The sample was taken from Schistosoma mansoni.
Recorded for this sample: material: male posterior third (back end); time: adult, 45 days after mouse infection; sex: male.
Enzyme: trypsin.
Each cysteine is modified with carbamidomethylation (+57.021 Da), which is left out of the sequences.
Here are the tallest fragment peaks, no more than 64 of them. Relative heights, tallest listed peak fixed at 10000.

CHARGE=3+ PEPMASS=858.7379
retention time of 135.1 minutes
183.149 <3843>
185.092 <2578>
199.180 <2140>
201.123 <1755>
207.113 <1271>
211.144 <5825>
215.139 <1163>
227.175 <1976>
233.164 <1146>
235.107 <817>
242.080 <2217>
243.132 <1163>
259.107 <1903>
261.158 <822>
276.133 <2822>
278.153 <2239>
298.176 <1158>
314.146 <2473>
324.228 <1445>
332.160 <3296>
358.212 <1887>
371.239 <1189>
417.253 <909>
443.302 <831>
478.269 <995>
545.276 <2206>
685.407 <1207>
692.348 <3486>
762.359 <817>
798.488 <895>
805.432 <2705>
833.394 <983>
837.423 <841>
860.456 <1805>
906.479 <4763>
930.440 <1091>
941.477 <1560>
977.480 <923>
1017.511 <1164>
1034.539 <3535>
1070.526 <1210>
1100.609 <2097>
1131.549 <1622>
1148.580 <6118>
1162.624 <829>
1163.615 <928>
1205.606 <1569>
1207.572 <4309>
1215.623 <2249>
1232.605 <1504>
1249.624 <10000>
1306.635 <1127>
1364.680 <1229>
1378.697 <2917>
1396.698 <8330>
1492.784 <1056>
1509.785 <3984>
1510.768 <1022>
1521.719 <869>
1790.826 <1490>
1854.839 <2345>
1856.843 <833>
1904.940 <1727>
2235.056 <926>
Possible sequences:
1. FQPSFLGM(+15.99)ESAGVHETTFNSIMK [good, 85%]
2. FQP(+15.99)SFLGMESAGVHETTFNSIMK [speculative, 5%]
PTMs: oxidation on M8
Elemental formula: C114H172N28O36S2
Monoisotopic mass: 2573.1930 Da
Share of listed intensity explained: 15%
Bond coverage: 9 of 22
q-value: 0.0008
Species: Schistosoma mansoni
Measured neutral mass: 2573.192 Da
Stretches of unproven order: F1-Q2, P3-L6, G7-E9, S10-G12, T16-N19, S20-I21, M22-K23
What each peak is (top candidate): 259.107 b2-NH3 | 276.133 b2 | 278.153 y2 | 478.269 y4 | 941.477 y8 | 1070.526 y9 | 1207.572 y10 | 1306.635 y11 | 1521.719 y14 | 1790.826 y17-CH4SO | 1854.839 y17